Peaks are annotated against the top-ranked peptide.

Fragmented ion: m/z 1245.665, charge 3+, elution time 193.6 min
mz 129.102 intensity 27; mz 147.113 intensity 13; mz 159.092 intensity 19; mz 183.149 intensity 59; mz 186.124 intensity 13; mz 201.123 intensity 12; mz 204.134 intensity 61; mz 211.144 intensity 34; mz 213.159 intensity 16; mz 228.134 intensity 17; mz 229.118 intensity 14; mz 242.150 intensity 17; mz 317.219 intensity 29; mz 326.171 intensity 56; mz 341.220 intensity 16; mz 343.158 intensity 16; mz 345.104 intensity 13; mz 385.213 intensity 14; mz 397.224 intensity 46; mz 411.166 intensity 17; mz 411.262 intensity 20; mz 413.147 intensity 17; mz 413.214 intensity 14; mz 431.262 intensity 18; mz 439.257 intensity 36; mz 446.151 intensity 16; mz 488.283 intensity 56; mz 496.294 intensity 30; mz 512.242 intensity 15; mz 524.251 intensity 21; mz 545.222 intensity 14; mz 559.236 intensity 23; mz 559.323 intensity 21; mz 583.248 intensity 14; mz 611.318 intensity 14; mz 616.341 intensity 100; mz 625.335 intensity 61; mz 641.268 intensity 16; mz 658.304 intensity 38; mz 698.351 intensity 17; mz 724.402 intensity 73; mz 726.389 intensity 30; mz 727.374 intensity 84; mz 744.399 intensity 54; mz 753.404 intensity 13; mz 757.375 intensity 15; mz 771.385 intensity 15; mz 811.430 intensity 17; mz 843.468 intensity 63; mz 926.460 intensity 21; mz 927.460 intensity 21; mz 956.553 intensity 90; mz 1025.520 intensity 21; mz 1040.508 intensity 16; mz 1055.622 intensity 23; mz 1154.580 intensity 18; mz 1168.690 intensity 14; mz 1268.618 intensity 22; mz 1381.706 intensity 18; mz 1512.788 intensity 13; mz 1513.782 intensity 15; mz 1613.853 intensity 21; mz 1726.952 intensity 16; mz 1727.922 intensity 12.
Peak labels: y1 = 147.113; y2 = 204.134; y3 = 317.219; y4 = 431.262; y5 = 488.283; y6 = 559.323; y7 = 616.341; y8 = 744.399; y9 = 843.468; y10 = 956.553; y11 = 1055.622; y16 = 1613.853; b2 = 229.118; b3 = 326.171; b4 = 439.257; b5 = 625.335; b6 = 724.402; b7 = 811.430; b8 = 926.460; b10 = 1154.580; b11 = 1268.618; b12 = 1381.706; y1-H2O = 129.102; y2-H2O = 186.124; y8-NH3 = 727.374; a2 = 201.123; a4 = 411.262; internal PI-CO = 183.149; internal PI = 211.144; internal VL = 213.159; internal NI = 228.134; internal LAG = 242.150; internal LVQ = 341.220; internal DND = 345.104; internal PIW = 397.224; internal TDND = 446.151; internal PIWV = 496.294; internal PIWVSD = 698.351; imm W = 159.092; b8 M+1 = 927.460
Sequence: LDPIWVSDVENISSILAGVLTDNDLVLVQGAGNIGK
Confidence in the match: 0.99
PTMs: none | Formula: C166H272N42O55 | Matched intensity: 77% | Organism: Proteus mirabilis

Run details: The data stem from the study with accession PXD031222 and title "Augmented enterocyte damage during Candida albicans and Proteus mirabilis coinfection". The study covers Candida albicans and Proteus mirabilis HI4320. Sample conditions: strain: HI4320; medium: KBM cell culture medium; treatment: none (unconditioned medium); time: 5 h. Protease: trypsin. Instrument = Q Exactive HF.